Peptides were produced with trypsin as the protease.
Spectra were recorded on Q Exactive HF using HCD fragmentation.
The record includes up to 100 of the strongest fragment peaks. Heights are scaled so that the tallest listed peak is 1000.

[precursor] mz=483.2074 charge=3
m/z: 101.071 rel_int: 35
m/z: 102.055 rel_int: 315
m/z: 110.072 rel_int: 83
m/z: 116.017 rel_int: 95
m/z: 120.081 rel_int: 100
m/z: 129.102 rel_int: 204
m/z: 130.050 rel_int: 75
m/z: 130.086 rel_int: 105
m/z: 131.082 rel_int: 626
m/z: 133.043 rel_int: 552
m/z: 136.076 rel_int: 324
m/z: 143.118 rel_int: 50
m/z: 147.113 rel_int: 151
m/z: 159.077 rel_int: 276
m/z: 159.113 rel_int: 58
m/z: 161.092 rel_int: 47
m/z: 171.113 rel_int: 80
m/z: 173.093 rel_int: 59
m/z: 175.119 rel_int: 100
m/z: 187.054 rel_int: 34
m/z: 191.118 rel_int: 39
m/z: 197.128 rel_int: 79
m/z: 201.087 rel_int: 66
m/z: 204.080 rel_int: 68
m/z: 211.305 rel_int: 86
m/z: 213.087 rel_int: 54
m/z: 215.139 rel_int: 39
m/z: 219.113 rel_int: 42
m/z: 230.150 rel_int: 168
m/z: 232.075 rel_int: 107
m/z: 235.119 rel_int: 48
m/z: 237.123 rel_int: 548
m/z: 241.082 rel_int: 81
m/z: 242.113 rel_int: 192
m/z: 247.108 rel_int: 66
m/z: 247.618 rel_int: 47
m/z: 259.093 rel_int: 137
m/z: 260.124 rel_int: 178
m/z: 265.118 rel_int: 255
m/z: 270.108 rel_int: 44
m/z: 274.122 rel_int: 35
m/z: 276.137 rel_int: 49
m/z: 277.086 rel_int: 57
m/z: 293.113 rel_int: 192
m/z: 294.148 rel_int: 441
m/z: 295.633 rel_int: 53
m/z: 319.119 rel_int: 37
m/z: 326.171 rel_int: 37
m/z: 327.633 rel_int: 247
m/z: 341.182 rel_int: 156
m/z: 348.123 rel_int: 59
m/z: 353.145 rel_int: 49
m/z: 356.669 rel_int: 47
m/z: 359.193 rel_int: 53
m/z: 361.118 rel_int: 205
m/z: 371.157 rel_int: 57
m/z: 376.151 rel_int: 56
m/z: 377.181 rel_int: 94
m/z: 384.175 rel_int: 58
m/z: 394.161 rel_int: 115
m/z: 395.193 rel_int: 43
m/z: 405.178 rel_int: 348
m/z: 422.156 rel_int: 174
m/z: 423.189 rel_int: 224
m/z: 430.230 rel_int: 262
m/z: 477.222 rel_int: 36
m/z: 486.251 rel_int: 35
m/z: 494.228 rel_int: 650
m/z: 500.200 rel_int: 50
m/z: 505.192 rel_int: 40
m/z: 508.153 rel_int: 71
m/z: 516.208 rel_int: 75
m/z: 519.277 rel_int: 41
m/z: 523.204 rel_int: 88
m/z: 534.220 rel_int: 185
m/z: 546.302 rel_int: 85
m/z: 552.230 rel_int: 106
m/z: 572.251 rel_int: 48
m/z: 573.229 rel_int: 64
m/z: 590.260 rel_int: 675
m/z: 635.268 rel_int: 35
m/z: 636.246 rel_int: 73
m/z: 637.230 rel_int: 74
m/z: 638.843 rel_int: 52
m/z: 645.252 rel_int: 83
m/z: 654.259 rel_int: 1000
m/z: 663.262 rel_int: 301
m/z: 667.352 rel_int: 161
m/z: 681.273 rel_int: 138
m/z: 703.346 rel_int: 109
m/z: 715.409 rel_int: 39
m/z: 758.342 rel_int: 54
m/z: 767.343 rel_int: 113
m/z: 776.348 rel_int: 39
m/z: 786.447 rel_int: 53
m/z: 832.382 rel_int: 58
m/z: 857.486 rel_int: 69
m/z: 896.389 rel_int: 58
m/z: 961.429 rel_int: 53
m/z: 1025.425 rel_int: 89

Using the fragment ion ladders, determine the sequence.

The precursor sits at m/z 483.2074 with charge 3+, so the neutral mass is 1446.600 Da.

y series (read from the C-terminus; start 19.018, water plus a proton):
y1 147.113: +128.095 = K
y2 294.148: +147.035 = M(+15.99)
y4 494.228: +200.080 = possibly A + E
y5 654.259: +160.031 = C(+57.02)
y6 767.343: +113.084 = L/I
y7 896.389: +129.046 = E
From the last y ion to the intact peptide (MH+): 551.22 = an unread stretch

For the b series, read from the N-terminus and start from a proton (1.007):
b2 159.077: +158.070 = possibly A + S, or G + T
b3 260.124: +101.047 = T
b4 423.189: +163.065 = Y
b5 552.230: +129.041 = E
b6 681.273: +129.043 = E
b ion 1025.425: +344.152 = an unread stretch
What is left from the last b ion to MH+ less water: 404.17 = an unread stretch

From b 1025.425, y 494.228 and the neutral mass: 71.04 = A
From b 1025.425, y 294.148 and the neutral mass: 129.04 = E

Sequence with mass gaps: {158.070}TYEELC(cam)AEM(ox)K. I and L are not distinguished.

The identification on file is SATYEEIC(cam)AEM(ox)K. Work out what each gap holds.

158.070 Da is SA, whose residues add up to 158.069.
Whole peptide: calculated 1446.601 Da, measured 1446.600.

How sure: 0.99
Labelled peaks:
| m/z | ion |
|---|---|
| 147.113 | y1 |
| 294.148 | y2 |
| 494.228 | y4 |
| 247.618 | y4++ |
| 654.259 | y5 |
| 327.633 | y5++ |
| 767.343 | y6 |
| 384.175 | y6++ |
| 896.389 | y7 |
| 159.077 | b2 |
| 260.124 | b3 |
| 423.189 | b4 |
| 552.230 | b5 |
| 681.273 | b6 |
| 1025.425 | b9 |
| 129.102 | y1-H2O |
| 130.086 | y1-NH3 |
| 230.150 | y2-CH4SO |
| 276.137 | y2-H2O |
| 359.193 | y3-CH4SO |
| 430.230 | y4-CH4SO |
| 590.260 | y5-CH4SO |
| 636.246 | y5-H2O |
| 637.230 | y5-NH3 |
| 295.633 | y5-CH4SO++ |
| 319.119 | y5-NH3++ |
| 703.346 | y6-CH4SO |
| 832.382 | y7-CH4SO |
| 961.429 | y8-CH4SO |
| 242.113 | b3-H2O |
| 405.178 | b4-H2O |
| 534.220 | b5-H2O |
| 663.262 | b6-H2O |
| 776.348 | b7-H2O |
| 131.082 | a2 |
| 395.193 | a4 |
| 173.093 | int(AT) |
| 201.087 | int(AE) |
| 204.080 | int(C(cam)A-CO) |
| 232.075 | int(C(cam)A) |
| 237.123 | int(TY-CO) |
| 241.082 | int(EE-H2O) |
| 247.108 | int(TY-H2O) |
| 259.093 | int(EE) |
| 265.118 | int(TY) |
| 274.122 | int(IC(cam)) |
| 277.086 | int(EM(ox)) |
| 293.113 | int(YE) |
| 348.123 | int(AEM(ox)) |
| 361.118 | int(C(cam)AE) |
| 376.151 | int(TYE-H2O) |
| 394.161 | int(TYE) |
| 422.156 | int(YEE) |
| 508.153 | int(C(cam)AEM(ox)) |
| 523.204 | int(TYEE) |
| 102.055 | Imm-E |
| 133.043 | Imm-C(cam) |
| 136.076 | Imm-Y |